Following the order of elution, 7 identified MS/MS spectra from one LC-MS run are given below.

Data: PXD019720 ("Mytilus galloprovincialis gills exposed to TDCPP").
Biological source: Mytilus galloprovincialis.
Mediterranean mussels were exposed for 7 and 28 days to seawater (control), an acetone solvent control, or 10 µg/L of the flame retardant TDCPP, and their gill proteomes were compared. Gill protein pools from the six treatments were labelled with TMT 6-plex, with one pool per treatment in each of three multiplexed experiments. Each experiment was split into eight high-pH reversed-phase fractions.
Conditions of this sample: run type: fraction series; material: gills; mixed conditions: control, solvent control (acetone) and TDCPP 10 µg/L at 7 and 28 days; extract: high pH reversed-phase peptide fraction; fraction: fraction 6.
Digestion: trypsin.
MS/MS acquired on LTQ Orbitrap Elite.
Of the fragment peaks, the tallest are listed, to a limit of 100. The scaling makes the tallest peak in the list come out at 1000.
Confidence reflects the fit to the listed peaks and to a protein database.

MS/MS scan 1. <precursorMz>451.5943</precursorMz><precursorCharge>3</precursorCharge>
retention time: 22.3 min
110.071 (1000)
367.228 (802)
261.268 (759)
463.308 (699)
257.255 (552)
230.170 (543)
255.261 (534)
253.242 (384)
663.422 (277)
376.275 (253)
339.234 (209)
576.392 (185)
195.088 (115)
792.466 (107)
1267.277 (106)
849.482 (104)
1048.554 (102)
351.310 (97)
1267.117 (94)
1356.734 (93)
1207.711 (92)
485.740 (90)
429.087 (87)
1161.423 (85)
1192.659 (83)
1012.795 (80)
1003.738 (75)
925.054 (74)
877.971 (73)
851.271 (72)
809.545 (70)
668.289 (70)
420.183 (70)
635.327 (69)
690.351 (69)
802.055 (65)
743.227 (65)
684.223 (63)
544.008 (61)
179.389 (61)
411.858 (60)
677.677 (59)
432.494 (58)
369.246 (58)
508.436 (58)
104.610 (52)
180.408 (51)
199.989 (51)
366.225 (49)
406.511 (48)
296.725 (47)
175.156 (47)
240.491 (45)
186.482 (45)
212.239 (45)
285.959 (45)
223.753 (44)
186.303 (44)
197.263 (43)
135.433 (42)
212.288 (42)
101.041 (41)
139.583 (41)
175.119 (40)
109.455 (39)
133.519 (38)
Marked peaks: y1+ = 376.28 | y2+ = 463.31 | y3+ = 576.39 | y4+ = 663.42 | y5+ = 792.47 | y6+ = 849.48 | b1+ = 367.23 | b4+ = 690.35 | a1+ = 339.23 | imm. H = 110.07 | intact tag = 230.17
Sequence: (+229.16)-HHGESLSK(+229.16)
Confidence: secure, 99%
Next best: n/a

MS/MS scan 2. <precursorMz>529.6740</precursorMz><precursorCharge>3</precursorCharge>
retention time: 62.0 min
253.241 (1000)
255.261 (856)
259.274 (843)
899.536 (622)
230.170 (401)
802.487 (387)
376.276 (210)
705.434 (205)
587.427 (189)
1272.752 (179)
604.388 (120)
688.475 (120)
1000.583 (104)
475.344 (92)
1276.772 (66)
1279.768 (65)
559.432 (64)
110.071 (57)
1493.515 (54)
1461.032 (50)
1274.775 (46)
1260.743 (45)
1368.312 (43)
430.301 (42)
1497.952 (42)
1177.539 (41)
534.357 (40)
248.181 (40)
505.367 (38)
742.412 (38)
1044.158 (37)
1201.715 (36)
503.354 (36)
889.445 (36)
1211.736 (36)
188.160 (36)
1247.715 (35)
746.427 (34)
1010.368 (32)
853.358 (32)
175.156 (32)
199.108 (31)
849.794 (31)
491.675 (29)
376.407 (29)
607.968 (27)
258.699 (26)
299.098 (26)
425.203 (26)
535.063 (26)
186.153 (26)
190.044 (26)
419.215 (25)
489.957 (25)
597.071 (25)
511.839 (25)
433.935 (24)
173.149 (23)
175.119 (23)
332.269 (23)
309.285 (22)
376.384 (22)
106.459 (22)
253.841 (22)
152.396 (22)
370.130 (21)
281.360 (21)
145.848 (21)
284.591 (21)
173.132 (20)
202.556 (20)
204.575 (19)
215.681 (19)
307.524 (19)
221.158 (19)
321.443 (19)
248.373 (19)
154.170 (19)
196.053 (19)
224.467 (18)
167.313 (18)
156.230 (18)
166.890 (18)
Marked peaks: y1+ = 376.28 | y2+ = 475.34 | y3+ = 604.39 | y4+ = 705.43 | y5+ = 802.49 | y6+ = 899.54 | y7+ = 1000.58 | b1+ = 587.43 | b2+ = 688.48 | b7+ = 1211.74 | a1+ = 559.43 | int(PPTE) = 425.20 | intact tag = 230.17
Sequence: (+229.16)-K(+229.16)TPPTEVK(+229.16)
Confidence: secure, 99%
Next best: n/a

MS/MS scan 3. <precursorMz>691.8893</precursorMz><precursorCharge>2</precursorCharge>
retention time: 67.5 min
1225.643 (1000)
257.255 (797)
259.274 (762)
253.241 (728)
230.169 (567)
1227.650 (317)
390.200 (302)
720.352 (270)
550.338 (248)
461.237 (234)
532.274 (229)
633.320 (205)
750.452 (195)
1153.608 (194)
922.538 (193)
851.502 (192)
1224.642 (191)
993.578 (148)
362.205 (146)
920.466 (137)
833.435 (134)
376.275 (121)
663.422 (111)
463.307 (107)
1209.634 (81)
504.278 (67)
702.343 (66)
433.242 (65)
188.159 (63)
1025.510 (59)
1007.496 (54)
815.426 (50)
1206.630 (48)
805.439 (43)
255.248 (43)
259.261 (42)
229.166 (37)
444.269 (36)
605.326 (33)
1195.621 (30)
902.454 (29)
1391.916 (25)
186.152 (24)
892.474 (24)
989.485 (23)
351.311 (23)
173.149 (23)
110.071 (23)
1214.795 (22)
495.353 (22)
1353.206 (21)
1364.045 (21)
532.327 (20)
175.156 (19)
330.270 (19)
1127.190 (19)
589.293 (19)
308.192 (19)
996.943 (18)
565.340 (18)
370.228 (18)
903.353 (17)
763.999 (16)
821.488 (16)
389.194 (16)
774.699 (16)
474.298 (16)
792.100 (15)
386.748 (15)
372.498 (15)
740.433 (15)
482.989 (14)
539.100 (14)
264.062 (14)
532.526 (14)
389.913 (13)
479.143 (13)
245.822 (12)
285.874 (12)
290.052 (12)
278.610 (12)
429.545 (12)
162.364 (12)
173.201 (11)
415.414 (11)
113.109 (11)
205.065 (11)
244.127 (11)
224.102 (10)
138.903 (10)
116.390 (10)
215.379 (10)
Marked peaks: y1+ = 376.28 | y2+ = 463.31 | y3+ = 550.34 | y4+ = 663.42 | y5+ = 750.45 | y6+ = 851.50 | y7+ = 922.54 | y8+ = 993.58 | b1+ = 390.20 | b2+ = 461.24 | b3+ = 532.27 | b4+ = 633.32 | b5+ = 720.35 | b6+ = 833.44 | b7+ = 920.47 | b8+ = 1007.50 | y3-H2O+ = 532.33 | b5-H2O+ = 702.34 | b6-H2O+ = 815.43 | b7-H2O+ = 902.45 | b8-H2O+ = 989.49 | a1+ = 362.21 | a2+ = 433.24 | a3+ = 504.28 | a4+ = 605.33 | a6+ = 805.44 | a7+ = 892.47 | int(AAT) = 244.13 | intact tag = 230.17
Sequence: (+229.16)-C(+57.02)AATSLSSK(+229.16)
Confidence: secure, 99%
Next best: n/a

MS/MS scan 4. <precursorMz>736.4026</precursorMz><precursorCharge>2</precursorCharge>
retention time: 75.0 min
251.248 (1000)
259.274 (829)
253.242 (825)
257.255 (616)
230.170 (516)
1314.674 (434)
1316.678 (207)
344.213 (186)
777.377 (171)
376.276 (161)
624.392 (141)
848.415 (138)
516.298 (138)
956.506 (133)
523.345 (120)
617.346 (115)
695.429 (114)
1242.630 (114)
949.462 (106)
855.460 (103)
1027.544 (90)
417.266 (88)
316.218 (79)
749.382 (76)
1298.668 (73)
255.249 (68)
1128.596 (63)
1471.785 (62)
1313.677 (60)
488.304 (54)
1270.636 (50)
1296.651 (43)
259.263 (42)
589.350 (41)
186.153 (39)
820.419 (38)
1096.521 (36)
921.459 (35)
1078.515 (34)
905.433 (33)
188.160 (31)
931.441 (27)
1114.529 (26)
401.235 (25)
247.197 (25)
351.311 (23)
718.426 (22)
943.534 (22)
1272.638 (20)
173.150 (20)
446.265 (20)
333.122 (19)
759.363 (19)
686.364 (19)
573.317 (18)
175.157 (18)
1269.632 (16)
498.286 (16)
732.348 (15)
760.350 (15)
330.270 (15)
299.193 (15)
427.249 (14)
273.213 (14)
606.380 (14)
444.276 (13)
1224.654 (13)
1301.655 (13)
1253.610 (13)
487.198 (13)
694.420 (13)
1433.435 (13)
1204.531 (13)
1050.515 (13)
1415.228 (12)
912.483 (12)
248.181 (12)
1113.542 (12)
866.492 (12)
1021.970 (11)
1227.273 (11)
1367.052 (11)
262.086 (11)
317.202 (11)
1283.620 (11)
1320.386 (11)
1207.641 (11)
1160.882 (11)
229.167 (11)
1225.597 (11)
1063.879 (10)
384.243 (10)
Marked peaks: y1+ = 376.28 | y2+ = 523.35 | y3+ = 624.39 | y4+ = 695.43 | y5+ = 855.46 | y6+ = 956.51 | y7+ = 1027.54 | y8+ = 1128.60 | b1+ = 344.21 | b3+ = 516.30 | b4+ = 617.35 | b5+ = 777.38 | b6+ = 848.42 | b7+ = 949.46 | b8+ = 1096.52 | y3-H2O+ = 606.38 | b2-H2O+ = 427.25 | b3-H2O+ = 498.29 | b5-H2O+ = 759.36 | b5-NH3+ = 760.35 | b8-H2O+ = 1078.52 | a1+ = 316.22 | a2+ = 417.27 | a3+ = 488.30 | a4+ = 589.35 | a5+ = 749.38 | a6+ = 820.42 | int(ATC(+57.02)) = 333.12 | intact tag = 230.17
Sequence: (+229.16)-NTATC(+57.02)ATFK(+229.16)
Confidence: secure, 99%
Next best: n/a

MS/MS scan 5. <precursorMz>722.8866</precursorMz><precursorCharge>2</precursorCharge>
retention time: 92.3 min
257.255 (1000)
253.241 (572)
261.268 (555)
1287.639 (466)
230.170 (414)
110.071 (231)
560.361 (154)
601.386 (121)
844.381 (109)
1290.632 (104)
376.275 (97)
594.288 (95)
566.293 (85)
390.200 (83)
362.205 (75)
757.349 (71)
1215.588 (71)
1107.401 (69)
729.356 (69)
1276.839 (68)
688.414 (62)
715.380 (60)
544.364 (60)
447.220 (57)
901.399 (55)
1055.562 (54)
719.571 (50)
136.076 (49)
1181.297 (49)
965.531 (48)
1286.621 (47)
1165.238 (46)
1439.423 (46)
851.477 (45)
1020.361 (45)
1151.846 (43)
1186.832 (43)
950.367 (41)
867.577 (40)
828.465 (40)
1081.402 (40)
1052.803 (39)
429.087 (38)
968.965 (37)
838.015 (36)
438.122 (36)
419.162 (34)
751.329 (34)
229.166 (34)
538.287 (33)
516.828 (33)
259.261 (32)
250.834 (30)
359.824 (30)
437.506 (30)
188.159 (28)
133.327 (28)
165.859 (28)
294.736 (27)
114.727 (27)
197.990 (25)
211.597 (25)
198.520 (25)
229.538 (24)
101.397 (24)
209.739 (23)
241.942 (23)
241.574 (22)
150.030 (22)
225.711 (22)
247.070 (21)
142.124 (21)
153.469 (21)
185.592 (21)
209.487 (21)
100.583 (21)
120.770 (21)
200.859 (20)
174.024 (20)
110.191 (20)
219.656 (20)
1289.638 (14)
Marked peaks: y1+ = 376.28 | y3+ = 544.36 | y4+ = 601.39 | y5+ = 688.41 | y6+ = 851.48 | y8+ = 1055.56 | b1+ = 390.20 | b2+ = 447.22 | b3+ = 594.29 | b4+ = 757.35 | b5+ = 844.38 | b6+ = 901.40 | a1+ = 362.21 | a3+ = 566.29 | a4+ = 729.36 | imm. Y = 136.08 | intact tag = 230.17
Sequence: (+229.16)-C(+57.02)GFYSGPAK(+229.16)
Confidence: secure, 99%
Next best: n/a

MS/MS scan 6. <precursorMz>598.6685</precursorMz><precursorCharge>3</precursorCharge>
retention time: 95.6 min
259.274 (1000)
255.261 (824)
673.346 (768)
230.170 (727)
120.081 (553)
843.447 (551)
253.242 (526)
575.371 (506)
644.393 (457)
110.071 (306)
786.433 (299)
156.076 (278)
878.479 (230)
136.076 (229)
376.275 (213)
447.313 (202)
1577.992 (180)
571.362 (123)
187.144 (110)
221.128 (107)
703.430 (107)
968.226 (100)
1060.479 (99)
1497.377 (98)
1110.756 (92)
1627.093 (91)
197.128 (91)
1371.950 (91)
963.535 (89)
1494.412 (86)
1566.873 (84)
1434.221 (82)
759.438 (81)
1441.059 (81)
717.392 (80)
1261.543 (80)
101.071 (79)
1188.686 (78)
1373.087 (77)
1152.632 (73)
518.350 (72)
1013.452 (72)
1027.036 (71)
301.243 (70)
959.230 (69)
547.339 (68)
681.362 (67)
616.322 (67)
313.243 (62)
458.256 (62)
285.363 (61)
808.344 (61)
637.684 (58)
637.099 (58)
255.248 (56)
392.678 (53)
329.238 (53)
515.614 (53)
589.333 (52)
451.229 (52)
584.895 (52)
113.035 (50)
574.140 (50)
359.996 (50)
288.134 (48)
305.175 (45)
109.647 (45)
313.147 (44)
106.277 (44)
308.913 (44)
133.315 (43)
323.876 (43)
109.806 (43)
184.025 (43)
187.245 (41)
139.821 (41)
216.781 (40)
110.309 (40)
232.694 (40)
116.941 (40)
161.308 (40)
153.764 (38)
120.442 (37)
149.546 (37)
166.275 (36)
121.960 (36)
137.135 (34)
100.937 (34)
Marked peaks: y1+ = 376.28 | y2+ = 447.31 | y3+ = 518.35 | y4+ = 575.37 | y5+ = 703.43 | b2+ = 458.26 | b4+ = 616.32 | b5+ = 673.35 | b6+ = 786.43 | b7+ = 843.45 | imm. Q = 101.07 | imm. F = 120.08 | intact tag = 230.17
Sequence: (+229.16)-NNSAGLGFTQGAAK(+229.16)
Confidence: secure, 99%
Next best: n/a

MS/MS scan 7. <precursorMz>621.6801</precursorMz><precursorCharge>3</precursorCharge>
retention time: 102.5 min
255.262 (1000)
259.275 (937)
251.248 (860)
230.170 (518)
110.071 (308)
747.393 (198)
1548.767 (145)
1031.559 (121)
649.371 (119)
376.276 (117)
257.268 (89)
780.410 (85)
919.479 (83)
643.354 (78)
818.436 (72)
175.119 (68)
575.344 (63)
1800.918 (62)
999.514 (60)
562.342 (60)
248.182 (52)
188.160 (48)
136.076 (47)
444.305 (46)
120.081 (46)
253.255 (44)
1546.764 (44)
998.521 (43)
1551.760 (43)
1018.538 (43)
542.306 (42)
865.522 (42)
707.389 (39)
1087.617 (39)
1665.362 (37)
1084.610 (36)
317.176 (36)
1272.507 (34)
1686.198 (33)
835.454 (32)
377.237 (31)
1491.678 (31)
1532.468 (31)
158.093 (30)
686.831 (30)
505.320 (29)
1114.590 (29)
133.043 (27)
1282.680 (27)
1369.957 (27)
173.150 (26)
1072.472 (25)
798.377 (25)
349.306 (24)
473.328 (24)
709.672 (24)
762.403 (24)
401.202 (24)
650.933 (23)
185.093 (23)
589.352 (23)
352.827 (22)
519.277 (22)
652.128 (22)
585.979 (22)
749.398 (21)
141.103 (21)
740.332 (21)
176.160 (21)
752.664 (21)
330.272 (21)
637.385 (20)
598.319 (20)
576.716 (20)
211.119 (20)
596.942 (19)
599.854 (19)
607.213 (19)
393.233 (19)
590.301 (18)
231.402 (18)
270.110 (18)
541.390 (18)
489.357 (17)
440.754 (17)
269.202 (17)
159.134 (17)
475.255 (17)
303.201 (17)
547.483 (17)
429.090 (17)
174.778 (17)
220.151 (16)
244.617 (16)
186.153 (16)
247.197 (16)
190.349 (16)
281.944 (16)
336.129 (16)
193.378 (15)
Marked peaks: y1+ = 376.28 | y2+ = 505.32 | y3+ = 562.34 | y4+ = 649.37 | y5+ = 835.45 | y6+ = 998.52 | b1+ = 393.23 | b3+ = 865.52 | y5-NH3+ = 818.44 | imm. Y = 136.08 | intact tag = 230.17
Sequence: (+229.16)-YK(+229.16)DYWSGEK(+229.16)
Confidence: probable, 90%
Next best: n/a